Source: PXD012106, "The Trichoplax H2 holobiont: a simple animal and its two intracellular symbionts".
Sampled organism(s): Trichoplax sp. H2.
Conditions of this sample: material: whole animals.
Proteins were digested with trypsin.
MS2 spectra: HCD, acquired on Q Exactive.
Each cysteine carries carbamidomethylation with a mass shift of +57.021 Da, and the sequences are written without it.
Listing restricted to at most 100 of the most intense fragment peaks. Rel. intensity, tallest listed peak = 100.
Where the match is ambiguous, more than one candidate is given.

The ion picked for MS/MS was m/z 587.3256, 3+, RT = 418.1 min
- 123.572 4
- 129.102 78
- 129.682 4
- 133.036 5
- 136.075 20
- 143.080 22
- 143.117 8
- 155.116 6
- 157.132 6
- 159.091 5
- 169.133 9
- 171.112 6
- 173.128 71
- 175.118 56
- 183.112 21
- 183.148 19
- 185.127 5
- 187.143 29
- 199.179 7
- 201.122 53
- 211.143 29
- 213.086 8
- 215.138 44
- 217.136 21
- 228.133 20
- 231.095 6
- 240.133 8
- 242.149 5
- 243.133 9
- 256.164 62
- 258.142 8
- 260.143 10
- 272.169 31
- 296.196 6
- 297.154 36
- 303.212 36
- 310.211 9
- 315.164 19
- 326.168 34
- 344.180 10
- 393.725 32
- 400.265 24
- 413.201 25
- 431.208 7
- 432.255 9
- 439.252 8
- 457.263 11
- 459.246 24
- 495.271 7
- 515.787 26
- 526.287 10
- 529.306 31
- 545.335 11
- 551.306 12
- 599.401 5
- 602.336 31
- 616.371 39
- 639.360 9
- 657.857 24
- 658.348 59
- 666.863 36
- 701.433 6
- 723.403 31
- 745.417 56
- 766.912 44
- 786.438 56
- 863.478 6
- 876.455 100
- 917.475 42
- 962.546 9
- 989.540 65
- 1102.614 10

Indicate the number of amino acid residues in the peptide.
It contains 16 residues.

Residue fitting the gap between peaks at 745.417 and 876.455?
Gap: 131.038 | Match: methionine (M) | Residue mass: 131.040

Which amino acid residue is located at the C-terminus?
Arginine, R.

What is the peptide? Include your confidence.
1) GGLSIETLLMEAIEKR (99%)

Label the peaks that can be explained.
ion	m/z
y7	876.455
LS-28 internal	173.128
y8	989.540
b7	658.348
y6	745.417
y1	175.118
LS internal	201.122
TL internal	215.138
y13^2	766.912
y5	616.371
b4-18	297.154
y2	303.212
y11^2	666.863
IET-18 internal	326.168
y12^2	723.403
y10^2	602.336
TL-28 internal	187.143
y11-18^2	657.857
LS-18 internal	183.112
b3	228.133
b4	315.164
y4	545.335
IETL internal	457.263
y9	1102.614
IET internal	344.180
IE internal	243.133
y3	432.255
EK-18 internal	240.133
EK internal	258.142
ET-18 internal	213.086
GL-28 internal	143.117
y8^2	495.271
SIET internal	431.208
GL internal	171.112
ET internal	231.095
AI-28 internal	157.132
AI internal	185.127